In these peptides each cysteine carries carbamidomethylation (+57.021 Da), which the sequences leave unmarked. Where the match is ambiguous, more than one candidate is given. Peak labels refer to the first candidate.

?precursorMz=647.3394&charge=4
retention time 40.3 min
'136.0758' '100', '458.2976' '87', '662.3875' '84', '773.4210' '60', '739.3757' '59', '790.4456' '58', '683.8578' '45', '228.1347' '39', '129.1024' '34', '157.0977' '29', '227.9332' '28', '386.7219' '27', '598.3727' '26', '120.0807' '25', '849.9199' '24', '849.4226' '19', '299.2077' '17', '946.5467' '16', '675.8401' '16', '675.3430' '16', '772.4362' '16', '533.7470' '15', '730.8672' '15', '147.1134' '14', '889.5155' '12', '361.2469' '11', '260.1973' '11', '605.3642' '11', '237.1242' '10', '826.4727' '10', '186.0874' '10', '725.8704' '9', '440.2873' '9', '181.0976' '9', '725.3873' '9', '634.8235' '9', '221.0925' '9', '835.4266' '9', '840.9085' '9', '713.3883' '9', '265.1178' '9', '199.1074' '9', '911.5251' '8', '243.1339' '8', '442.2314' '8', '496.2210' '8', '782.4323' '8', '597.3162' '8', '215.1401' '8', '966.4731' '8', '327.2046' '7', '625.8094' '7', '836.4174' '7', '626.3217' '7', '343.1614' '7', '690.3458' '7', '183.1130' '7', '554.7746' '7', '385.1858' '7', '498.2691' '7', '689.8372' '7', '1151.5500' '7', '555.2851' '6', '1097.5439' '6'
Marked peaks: 120.08 (immonium F), 129.10 (a2+), 136.08 (immonium Y), 147.11 (y1+), 157.10 (b2+), 181.10 (int. PT-H2O), 186.09 (int. GQ), 199.11 (int. PT), 215.14 (int. TI), 221.09 (int. YG), 228.13 (b3+), 260.20 (y2+), 299.21 (a4+), 327.20 (b4+), 343.16 (int. GAVD), 361.25 (y3+), 386.72 (y7-H2O++), 440.29 (y4-H2O+), 442.23 (b5+), 458.30 (y4+), 554.77 (b11++), 605.36 (y5+), 662.39 (y6+), 675.34 (b14++), 675.84 (b14++ M+1), 730.87 (b15-NH3++), 739.38 (b15++), 772.44 (y7-H2O+), 773.42 (y7-NH3+), 790.45 (y7+), 840.91 (b17-NH3++), 849.42 (b17++), 849.92 (b17++ M+1), 889.52 (y8+), 946.55 (y9+)
Candidate sequences:
  VGAVDADKHQSLAGQYGVQGFPTIK	almost certain, 99%
Mods: none; Monoisotopic mass: 2585.3238 Da; Bonds covered: 16 of 24

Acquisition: The study covers Mus musculus and Heterocephalus glaber. Conditions of this sample: extract: in-gel tryptic digest. Proteolytic enzyme: trypsin. Instrument: Orbitrap Exploris 480; fragmentation: HCD.